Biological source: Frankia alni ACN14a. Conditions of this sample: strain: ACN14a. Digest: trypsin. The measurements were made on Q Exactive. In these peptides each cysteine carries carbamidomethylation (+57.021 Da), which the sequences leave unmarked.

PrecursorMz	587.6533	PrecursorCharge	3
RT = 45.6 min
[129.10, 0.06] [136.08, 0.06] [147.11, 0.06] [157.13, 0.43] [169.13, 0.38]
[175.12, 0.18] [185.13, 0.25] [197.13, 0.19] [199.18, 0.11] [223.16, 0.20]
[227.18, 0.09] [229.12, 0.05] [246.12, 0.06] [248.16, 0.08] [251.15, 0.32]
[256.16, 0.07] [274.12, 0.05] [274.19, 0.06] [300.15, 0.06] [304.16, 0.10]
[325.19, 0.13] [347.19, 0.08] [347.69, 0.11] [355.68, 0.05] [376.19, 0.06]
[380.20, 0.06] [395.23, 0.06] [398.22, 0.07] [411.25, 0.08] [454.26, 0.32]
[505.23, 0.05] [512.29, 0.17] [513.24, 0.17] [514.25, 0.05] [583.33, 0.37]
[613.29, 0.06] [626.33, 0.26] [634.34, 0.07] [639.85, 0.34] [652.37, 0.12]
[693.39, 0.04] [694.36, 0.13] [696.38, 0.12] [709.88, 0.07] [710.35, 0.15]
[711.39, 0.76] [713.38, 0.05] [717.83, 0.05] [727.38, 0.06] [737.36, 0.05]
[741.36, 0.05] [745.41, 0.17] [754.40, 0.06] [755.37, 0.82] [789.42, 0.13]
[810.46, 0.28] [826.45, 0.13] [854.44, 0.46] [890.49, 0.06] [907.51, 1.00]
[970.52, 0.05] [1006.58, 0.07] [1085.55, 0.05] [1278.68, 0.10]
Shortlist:
#1 HLFDLEVPVQATHVR, probability 99%
Error: +0.6 ppm; Intensity explained: 68%; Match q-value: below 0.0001; Protein match: Probable allantoicase (alc, Q0RQQ6)
Assignments:
ion	m/z
y1	175.12
y2	274.19
y3	411.25
y4	512.29
y5	583.33
y6	711.39
y7	810.46
y8	907.51
y8^2	454.26
y9	1006.58
b2	251.15
b3	398.22
b4	513.24
b5	626.33
b6	755.37
b7	854.44
y6-17	694.36
y6-18^2	347.19
y6-17^2	347.69
y8-17	890.49
b3-18	380.20
b6-18	737.36
a2	223.16
a6	727.38
a7	826.45
internal VP-28	169.13
internal VP	197.13
internal DL	229.12
internal PVQ	325.19
internal LFD	376.19
internal FDLE	505.23
Further peaks fit a co-eluting peptide: ALADLPAAERPYVFTK (3+, m/z 587.99): y1 147.11, b2 185.13, y2 248.16, b3 256.16, y3 395.23, b7 652.37, y11 1278.68